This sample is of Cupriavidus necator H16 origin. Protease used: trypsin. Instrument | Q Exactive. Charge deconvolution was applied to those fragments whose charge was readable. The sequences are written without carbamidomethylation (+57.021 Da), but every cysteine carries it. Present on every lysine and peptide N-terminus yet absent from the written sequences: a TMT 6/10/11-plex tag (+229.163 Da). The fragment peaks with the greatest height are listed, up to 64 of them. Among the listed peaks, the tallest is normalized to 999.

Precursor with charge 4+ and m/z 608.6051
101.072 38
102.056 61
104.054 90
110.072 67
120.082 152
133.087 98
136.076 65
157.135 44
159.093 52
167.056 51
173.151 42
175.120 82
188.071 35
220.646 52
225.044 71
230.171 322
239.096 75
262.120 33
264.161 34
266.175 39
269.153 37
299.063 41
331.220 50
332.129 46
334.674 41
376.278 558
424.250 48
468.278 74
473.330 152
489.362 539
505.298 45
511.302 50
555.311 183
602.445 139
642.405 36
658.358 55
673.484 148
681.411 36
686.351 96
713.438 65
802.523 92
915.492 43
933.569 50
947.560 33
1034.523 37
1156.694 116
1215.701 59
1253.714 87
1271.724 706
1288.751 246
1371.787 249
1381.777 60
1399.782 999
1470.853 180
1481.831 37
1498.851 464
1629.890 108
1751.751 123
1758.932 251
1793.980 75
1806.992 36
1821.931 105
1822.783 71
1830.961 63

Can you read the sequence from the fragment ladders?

Precursor m/z 608.6051 at 4+ works out to 2430.391 Da neutral mass.

y series | from C-terminus | start H2O + H+ (19.018):
y1 376.278: +357.260 = K(+229.16)
y2 489.362: +113.084 = L/I
y3 602.445: +113.083 = L/I
y4 673.484: +71.039 = A
y5 802.523: +129.039 = E
y6 933.569: +131.046 = M
Step from the final y ion to the whole peptide (MH+): 1497.83 = a stretch that the mass alone does not identify

b series read N-terminus first; origin at a proton (1.007):
b1 331.220: +330.213 = T with the terminal +229.16
b2 468.278: +137.058 = H
b3 555.311: +87.033 = S
b4 686.351: +131.040 = M
b6 1156.694: +470.343 = a gap that may be K(+229.16) + L/I (this step gives no order)
b7 1271.724: +115.030 = D
b8 1399.782: +128.058 = Q
b9 1498.851: +99.069 = V
b10 1629.890: +131.039 = M
b11 1758.932: +129.042 = E

These singly charged ions give only part of the sequence: THSM<gap 470.343>DQVMEALLK. Each L may be isoleucine.

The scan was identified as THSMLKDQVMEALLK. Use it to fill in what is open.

LK(tmt) weighs 470.342, for the gap of 470.343.
Peptide mass: 2430.395 Da (calculated).

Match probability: 99%
Annotation: [(101.072, "immonium Q"), (102.056, "immonium E"), (104.054, "immonium M"), (110.072, "immonium H"), (230.171, "cleaved tag"), (269.153, "b3-18^2+"), (331.220, "b1"), (332.129, "int MEA"), (334.674, "b4-18^2+"), (376.278, "y1"), (468.278, "b2"), (489.362, "y2"), (555.311, "b3"), (602.445, "y3"), (658.358, "a4"), (673.484, "y4"), (686.351, "b4"), (802.523, "y5"), (915.492, "b12^2+"), (933.569, "y6"), (1156.694, "b6"), (1253.714, "b7-18"), (1271.724, "b7"), (1371.787, "a8"), (1381.777, "b8-18"), (1399.782, "b8"), (1470.853, "a9"), (1481.831, "b9-17"), (1498.851, "b9"), (1629.890, "b10"), (1758.932, "b11")]